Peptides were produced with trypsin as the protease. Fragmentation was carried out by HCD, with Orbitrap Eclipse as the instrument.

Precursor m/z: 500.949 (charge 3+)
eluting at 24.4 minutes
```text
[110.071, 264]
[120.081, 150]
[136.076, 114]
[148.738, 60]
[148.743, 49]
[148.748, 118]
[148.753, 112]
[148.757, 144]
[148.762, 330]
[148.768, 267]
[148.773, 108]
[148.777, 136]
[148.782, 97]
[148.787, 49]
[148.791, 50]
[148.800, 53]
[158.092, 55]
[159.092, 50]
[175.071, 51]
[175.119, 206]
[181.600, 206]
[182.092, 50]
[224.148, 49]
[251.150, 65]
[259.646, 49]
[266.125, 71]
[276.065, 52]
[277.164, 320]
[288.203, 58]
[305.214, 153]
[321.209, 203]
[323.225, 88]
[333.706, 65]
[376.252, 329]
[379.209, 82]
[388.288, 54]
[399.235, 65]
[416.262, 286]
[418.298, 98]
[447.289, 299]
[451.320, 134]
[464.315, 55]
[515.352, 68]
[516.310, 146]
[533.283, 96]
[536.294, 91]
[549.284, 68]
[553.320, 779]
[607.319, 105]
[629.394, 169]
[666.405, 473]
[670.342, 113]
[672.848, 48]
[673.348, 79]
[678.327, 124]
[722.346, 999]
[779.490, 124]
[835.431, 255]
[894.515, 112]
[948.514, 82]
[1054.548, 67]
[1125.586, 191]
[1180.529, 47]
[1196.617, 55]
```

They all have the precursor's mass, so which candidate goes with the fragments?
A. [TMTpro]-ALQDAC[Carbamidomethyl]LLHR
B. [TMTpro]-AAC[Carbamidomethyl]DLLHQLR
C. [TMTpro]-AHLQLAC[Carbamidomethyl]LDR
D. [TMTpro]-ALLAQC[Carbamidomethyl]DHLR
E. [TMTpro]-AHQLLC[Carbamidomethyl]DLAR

B
b and y ions with a match: 3 for A, 17 for B, 3 for C, 5 for D and 3 for E.

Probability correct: 99%
Ion assignments:
110.071 imm(H)
158.092 y1-NH3
175.119 y1
251.150 int. LH
266.125 int. HQ
276.065 int. C[Carbamidomethyl]D
277.164 y4^2
288.203 y2
305.214 tag ion
333.706 y5^2
376.252 b1
379.209 int. LHQ
399.235 y3-NH3
416.262 y3
447.289 b2
536.294 y4-NH3
553.320 y4
607.319 b3
666.405 y5
722.346 b4
779.490 y6
835.431 b5
894.515 y7
948.514 b6
1054.548 y8
1125.586 y9